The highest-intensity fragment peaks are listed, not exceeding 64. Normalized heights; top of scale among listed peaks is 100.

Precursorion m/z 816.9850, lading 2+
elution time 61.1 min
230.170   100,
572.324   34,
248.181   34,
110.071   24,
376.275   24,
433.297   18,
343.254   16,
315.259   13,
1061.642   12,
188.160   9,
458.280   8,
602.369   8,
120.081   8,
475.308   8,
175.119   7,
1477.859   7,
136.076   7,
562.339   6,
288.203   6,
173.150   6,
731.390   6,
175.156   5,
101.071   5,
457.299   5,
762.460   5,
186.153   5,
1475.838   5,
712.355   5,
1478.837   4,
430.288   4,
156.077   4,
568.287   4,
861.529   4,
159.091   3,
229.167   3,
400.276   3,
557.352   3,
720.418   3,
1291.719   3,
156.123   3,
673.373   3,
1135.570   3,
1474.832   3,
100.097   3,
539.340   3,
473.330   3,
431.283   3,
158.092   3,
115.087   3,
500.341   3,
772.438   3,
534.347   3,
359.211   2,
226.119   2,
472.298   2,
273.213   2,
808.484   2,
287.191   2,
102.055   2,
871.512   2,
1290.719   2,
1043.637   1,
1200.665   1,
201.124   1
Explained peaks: 102.055 = immonium E | 230.170 = intact tag | 315.259 = a1 | 343.254 = b1 | 376.275 = y1 | 400.276 = b2 | 433.297 = y2 | 457.299 = b3 | 562.339 = y3 | 572.324 = b4 | 673.373 = b5 | 762.460 = y5 | 772.438 = b6 | 808.484 = precursor-NH3++ | 861.529 = y6 | 871.512 = b7 | 1043.637 = y8-H2O | 1061.642 = y8 | 1200.665 = b10 | 1290.719 = y11
Assignment: [+229.1629]-LGGN[+0.9840]TVVSLEGK[+229.1629] (99%)
Molecular formula: C66[13C]8H127N15[15N]2O23; Theoretical neutral mass: 1631.9500 Da; Precursor mass error: +3.3 ppm; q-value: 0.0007; From protein: Cofilin 1 (CFL2, A0A669DCD8); Neutral mass: 1631.955 Da

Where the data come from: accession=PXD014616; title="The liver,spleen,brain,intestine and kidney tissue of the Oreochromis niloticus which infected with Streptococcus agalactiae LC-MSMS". Species: Oreochromis niloticus niloticus. Experimental condition: fraction: 10. Digestion protease: trypsin. MS instrument: Q Exactive | fragmentation: HCD.